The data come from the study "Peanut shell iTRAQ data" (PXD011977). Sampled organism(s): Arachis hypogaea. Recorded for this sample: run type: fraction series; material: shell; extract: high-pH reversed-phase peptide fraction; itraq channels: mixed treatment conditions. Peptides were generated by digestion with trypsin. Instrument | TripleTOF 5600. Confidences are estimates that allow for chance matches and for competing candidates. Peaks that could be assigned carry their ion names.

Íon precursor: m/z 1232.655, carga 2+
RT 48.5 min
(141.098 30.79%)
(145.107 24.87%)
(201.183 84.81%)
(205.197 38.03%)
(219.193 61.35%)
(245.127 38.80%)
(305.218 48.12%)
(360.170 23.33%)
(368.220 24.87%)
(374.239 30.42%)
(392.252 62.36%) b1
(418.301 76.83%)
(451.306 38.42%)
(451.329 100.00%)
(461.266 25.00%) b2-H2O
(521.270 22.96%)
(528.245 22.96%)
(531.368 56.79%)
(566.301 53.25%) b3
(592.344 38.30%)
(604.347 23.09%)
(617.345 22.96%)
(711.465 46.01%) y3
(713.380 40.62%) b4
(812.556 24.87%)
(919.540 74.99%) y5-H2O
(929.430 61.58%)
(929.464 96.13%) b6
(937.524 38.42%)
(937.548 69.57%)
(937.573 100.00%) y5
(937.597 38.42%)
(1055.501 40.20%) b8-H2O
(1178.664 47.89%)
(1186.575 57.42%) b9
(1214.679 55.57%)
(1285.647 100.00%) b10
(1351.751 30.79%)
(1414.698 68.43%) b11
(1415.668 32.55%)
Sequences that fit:
1) [iTRAQ8plex]-SSSFTDGSLVEIPEFLK[iTRAQ8plex], very high
Molecular formula: C98[13C]14H178N24[15N]2O35
Theoretical neutral mass: 2463.3358 Da
Share of listed intensity explained: 39%
Measured neutral mass: 2463.295 Da